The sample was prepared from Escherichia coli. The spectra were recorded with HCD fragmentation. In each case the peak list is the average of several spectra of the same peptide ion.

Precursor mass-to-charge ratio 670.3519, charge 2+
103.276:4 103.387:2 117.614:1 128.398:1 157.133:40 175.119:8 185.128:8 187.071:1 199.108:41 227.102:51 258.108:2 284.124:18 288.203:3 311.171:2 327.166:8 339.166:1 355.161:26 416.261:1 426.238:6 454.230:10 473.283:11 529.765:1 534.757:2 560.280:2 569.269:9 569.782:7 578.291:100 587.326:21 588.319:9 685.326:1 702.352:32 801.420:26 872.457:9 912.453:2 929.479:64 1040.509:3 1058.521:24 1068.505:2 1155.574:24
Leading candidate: AIPEGAVDNGQLR
Posterior probability: 0.99
Alternatives: none found
Mods: none
Chemical formula: C56H94N18O20
Calculated mass: 1338.6892 Da
Share of listed intensity explained: 93%
Protein: Ketol-acid reductoisomerase (NADP(+)) (ilvC, P05793)
Location: 447-459
Species: Escherichia coli
Fragment assignments:
157.133 a2
175.119 y1
185.128 b2
187.071 EG internal
199.108 PE-CO internal
227.102 PE internal
258.108 EGA internal
284.124 PEG internal
288.203 y2
355.161 PEGA internal
416.261 y3
454.230 PEGAV internal
473.283 y4
529.765 y10 2+
569.782 y11-NH3 2+
578.291 y11 2+
587.326 y5
588.319 y5 iso1
685.326 y6-NH3
702.352 y6
801.420 y7
872.457 y8
912.453 y9-NH3
929.479 y9
1040.509 y10-H2O
1058.521 y10
1155.574 y11